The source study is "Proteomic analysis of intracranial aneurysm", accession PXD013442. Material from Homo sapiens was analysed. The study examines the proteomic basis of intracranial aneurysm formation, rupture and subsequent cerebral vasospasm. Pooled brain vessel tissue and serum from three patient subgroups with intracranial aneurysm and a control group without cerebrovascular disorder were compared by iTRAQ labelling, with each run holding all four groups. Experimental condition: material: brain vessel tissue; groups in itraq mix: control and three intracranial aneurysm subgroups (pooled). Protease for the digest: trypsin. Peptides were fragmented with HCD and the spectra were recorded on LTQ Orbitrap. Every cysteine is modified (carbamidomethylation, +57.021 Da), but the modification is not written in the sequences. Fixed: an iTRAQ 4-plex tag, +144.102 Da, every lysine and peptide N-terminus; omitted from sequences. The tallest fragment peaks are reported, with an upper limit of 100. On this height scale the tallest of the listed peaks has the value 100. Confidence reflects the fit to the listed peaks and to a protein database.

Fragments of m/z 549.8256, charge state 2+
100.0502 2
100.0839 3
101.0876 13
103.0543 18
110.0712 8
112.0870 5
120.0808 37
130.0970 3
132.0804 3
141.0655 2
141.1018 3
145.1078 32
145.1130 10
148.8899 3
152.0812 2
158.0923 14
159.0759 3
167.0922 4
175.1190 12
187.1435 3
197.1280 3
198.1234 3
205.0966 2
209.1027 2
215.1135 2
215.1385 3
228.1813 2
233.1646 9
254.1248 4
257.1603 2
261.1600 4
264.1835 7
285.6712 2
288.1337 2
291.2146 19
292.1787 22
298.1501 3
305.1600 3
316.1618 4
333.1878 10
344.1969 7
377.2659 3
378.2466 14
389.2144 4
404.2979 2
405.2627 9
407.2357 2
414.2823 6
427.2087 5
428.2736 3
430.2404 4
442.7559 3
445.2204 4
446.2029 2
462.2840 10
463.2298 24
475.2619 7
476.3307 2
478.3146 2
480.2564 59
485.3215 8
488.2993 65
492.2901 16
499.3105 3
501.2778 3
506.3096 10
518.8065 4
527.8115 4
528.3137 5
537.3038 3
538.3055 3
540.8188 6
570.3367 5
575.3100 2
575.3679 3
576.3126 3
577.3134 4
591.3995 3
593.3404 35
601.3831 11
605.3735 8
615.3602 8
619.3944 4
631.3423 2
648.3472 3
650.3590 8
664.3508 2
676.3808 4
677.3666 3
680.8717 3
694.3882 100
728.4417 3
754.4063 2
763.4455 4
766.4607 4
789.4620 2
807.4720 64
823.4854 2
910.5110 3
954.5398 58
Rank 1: FITIFGTR [99%]
Precursor error: +1.0 ppm; Matched intensity: 62%; Cleavages seen: 7 of 7; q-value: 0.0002; Species: Homo sapiens; Neutral mass: 1097.637 Da
Fragment matches: 112.0870: immonium R-NH3, 120.0808: immonium F, 141.0655: GT-H2O internal, 145.1078: cleaved tag, 158.0923: y1-NH3, 159.0759: GT internal, 175.1190: y1, 187.1435: IT-CO internal, 197.1280: IT-H2O internal, 205.0966: FG internal, 215.1385: IT internal, 233.1646: IF-CO internal, 261.1600: IF internal, 264.1835: a1, 292.1787: b1, 316.1618: y3-NH3, 333.1878: y3, 377.2659: a2, 405.2627: b2, 463.2298: y4-NH3, 478.3146: a3, 480.2564: y4, 488.2993: b3-H2O, 506.3096: b3, 540.8188: parent-H2O^2, 576.3126: y5-NH3, 591.3995: a4, 593.3404: y5, 601.3831: b4-H2O, 619.3944: b4, 676.3808: y6-H2O, 677.3666: y6-NH3, 694.3882: y6, 766.4607: b5, 789.4620: y7-H2O, 807.4720: y7, 823.4854: b6